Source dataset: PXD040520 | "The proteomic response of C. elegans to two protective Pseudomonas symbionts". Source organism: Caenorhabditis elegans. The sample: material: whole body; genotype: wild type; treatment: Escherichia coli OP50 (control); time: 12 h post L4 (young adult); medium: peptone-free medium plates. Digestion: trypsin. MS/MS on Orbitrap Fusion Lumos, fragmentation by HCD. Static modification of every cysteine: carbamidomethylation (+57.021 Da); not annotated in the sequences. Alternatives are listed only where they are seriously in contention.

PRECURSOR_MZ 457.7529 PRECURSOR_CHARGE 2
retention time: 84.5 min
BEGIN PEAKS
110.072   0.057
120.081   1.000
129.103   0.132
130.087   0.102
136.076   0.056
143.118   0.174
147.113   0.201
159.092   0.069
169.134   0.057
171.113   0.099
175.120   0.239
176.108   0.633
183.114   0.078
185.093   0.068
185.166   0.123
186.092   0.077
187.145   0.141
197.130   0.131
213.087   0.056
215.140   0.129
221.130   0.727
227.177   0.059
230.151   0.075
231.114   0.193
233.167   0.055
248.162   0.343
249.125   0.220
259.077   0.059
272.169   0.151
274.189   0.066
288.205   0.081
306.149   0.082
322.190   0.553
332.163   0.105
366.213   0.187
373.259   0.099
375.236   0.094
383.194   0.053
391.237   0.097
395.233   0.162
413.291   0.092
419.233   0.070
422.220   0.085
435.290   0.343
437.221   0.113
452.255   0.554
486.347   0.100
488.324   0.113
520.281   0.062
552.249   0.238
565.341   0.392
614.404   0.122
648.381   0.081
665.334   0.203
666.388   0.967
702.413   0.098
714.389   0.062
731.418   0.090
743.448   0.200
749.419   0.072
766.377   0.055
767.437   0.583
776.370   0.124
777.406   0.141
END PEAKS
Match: FTTLGFTK
Match confidence: 99%
Alternatives: -
Modifications: none
Formula: C44H67N9O12
Source protein: Probable nuclear transport factor 2 (ran-4, Q21735)
Precursor neutral mass: 913.491 Da
Peaks accounted for:
120.081 F immonium
666.388 y6+
221.130 a2+
767.437 y7+
452.255 y4+
565.341 y5+
248.162 y2+
249.125 b2+
147.113 y1+
231.114 b2-H2O+
143.118 internal-LG-CO
395.233 y3+
187.145 internal-TL-CO
129.103 y1-H2O+
197.130 internal-TL-H2O
215.140 internal-TL
332.163 b3-H2O+
130.087 y1-NH3+
171.113 internal-LG
306.149 internal-GFT
648.381 y6-H2O+
230.151 y2-H2O+
749.419 y7-H2O+
419.233 internal-TLGF
520.281 b5+